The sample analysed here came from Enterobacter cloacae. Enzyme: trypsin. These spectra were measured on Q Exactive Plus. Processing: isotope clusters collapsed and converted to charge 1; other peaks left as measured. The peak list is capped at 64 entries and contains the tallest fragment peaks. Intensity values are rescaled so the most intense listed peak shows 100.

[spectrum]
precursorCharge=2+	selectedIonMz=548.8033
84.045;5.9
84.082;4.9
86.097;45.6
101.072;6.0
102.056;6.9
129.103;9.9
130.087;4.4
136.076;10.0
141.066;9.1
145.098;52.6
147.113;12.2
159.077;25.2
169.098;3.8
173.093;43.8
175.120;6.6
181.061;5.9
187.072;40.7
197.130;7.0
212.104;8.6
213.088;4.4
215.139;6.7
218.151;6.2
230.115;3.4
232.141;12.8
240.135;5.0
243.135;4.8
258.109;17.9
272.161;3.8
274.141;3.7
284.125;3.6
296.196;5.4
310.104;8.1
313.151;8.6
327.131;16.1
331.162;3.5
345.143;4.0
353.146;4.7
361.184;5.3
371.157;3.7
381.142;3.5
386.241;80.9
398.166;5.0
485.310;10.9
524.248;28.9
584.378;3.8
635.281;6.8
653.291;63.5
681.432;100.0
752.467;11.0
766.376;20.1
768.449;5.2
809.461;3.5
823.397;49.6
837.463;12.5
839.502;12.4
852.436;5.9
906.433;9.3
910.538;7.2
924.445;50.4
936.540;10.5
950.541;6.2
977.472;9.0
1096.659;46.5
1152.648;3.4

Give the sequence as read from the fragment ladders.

The neutral mass of the precursor (m/z 548.8033, 2+) is 1095.592 Da.

y series, C-terminal end first, starting from the mass of water plus a proton (19.018):
y1 147.113: +128.095 = K
y2 218.151: +71.038 = A
y4 386.241: +168.090 = maybe A + P; order not shown
y5 485.310: +99.069 = V
y6 584.378: +99.068 = V
y7 681.432: +97.054 = P
y8 752.467: +71.035 = A
y9 839.502: +87.035 = S
y10 910.538: +71.036 = A
MH+ exceeds the last y ion by 186.06, corresponding to maybe W, or A + D, or E + G; order not shown

b series, read from the N-terminus, beginning at a proton (1.007):
b? 187.072: +186.065 = maybe W, or A + D, or E + G; order not shown
b? 258.109: +71.037 = A
b? 345.143: +87.034 = S

Sequence with mass gaps: [gap 186.065]ASAPVV[gap 168.090]AK.

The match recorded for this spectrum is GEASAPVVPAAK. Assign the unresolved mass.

186.065: GE, 186.064 by calculation
168.090: PA, 168.090 by calculation
The peptide's calculated mass is 1095.592 Da.

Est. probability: 0.99
Explained peaks:
147.113	y1
218.151	y2
386.241	y4
485.310	y5
584.378	y6
681.432	y7
752.467	y8
839.502	y9
910.538	y10
187.072	b2
258.109	b3
345.143	b4
129.103	y1-18
130.087	y1-17
272.161	y3-17
327.131	b4-18
398.166	b5-18
159.077	a2
230.115	a3
240.135	PAA internal
296.196	PVV internal
84.045	imm. E-18
84.082	imm. K-17
102.056	imm. E